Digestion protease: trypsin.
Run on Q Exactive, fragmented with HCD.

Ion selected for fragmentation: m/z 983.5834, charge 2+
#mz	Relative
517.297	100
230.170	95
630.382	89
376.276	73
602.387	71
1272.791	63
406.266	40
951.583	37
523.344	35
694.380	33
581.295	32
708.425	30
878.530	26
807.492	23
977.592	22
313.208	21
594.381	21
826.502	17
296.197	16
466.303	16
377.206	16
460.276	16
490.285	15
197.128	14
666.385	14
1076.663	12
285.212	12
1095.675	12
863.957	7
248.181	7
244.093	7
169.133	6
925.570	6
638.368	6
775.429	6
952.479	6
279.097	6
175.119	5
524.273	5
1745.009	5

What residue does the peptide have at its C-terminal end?
The residue is lysine (K).

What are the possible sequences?
1. [TMT6plex]-M[Oxidation]FGIPVVVAVNAFK[TMT6plex], 0.99

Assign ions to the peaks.
376.276 y1; 523.344 y2; 594.381 y3; 708.425 y4; 807.492 y5; 878.530 y6; 977.592 y7; 1076.663 y8; 1272.791 y10; 377.206 b1; 524.273 b2; 581.295 b3; 694.380 b4; 460.276 b2-CH4SO; 517.297 b3-CH4SO; 630.382 b4-CH4SO; 826.502 b6-CH4SO; 925.570 b7-CH4SO; 1095.675 b9-CH4SO; 666.385 a4; 951.583 parent-CH4SO²⁺; 296.197 internal PVV; 466.303 internal PVVVA; 230.170 cleaved tag